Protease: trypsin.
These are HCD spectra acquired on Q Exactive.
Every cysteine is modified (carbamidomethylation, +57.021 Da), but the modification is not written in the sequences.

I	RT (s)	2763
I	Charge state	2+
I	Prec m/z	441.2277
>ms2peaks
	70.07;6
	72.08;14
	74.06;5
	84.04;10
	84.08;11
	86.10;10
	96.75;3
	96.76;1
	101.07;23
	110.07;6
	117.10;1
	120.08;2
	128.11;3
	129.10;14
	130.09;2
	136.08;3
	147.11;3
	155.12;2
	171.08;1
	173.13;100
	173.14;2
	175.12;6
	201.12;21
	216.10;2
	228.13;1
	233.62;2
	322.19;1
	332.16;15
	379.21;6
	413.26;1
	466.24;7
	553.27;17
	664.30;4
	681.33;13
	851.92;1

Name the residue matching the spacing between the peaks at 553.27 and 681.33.
The observed gap, 128.06, agrees with the residue mass of glutamine (Q), 128.06.

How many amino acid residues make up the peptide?
Number of residues: 8.

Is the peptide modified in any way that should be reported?
None.

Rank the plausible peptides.
1. TVQSSGFR | 99%

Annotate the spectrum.
175.12 [y1 +R] | 322.19 [y2 +F] | 379.21 [y3 +G] | 466.24 [y4 +S] | 233.62 [y4++] | 553.27 [y5 +S] | 681.33 [y6 +Q] | 201.12 [b2 +TV] | 664.30 [y6-NH3] | 332.16 [y6-H2O++] | 74.06 [a1] | 173.13 [a2] | 216.10 [internal-QS] | 228.13 [internal-VQ] | 72.08 [V immonium] | 84.04 [Q-NH3 immonium] | 101.07 [Q immonium] | 120.08 [F immonium]